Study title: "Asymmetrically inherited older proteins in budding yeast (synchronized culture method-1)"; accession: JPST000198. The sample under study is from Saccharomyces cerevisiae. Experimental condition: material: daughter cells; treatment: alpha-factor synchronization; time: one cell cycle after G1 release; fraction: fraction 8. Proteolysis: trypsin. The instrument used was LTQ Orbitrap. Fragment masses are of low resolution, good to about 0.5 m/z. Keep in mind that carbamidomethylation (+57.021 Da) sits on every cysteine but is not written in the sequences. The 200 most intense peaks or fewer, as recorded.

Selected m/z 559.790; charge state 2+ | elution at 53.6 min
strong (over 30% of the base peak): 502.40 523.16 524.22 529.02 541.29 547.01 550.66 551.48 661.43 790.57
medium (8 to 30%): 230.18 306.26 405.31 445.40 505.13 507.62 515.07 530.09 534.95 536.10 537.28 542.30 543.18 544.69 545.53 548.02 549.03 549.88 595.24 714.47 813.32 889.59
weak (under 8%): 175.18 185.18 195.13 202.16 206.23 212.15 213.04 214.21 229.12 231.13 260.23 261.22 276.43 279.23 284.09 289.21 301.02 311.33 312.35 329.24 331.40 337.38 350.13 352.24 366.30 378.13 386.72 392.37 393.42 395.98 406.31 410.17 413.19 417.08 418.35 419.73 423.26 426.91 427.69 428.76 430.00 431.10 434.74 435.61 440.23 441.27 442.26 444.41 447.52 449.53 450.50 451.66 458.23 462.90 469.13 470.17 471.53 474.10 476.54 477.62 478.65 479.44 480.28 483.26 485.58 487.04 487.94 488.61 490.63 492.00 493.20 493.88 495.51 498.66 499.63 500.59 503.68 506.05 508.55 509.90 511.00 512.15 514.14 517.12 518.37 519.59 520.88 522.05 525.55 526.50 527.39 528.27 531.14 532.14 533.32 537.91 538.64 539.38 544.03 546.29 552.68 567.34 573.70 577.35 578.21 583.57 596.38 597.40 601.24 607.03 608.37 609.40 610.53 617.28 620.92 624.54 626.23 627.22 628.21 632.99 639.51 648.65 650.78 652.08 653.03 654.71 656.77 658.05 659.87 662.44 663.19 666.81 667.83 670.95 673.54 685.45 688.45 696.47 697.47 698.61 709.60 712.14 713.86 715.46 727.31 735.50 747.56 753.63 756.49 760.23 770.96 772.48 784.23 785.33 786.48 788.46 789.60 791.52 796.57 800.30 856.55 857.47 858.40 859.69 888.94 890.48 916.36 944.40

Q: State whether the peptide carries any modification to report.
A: Yes, record a heavy SILAC label on R9.

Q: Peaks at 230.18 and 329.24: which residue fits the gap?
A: A difference of 99.06 is observed; it matches valine (V), residue mass 99.07.

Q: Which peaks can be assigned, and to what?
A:
y4: 524.22
y5 +H: 661.43
y6 +E: 790.57
y7 +V: 889.59
y7^2: 445.40
y8^2 +N: 502.40
b2 +DN: 230.18
b3 +V: 329.24
b4 +E: 458.23
b5 +H: 595.24
y6-H2O: 772.48
b2-H2O: 212.15
b4-NH3: 441.27
precursor-H2O^2: 550.66
b4-NH3+i: 442.26
b5+i: 596.38
y5+i: 662.44
y6+i: 791.52
y7+i: 890.48

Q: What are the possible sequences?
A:
- DNVEHLVMR(+6.02) 95%

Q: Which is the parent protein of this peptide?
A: 26S proteasome regulatory subunit RPN9 (RPN9, Q04062), residues 322 to 330.

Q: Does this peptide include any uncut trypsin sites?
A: Missed cleavages: none.

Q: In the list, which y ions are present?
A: y4, y5, y6, y7 and y8.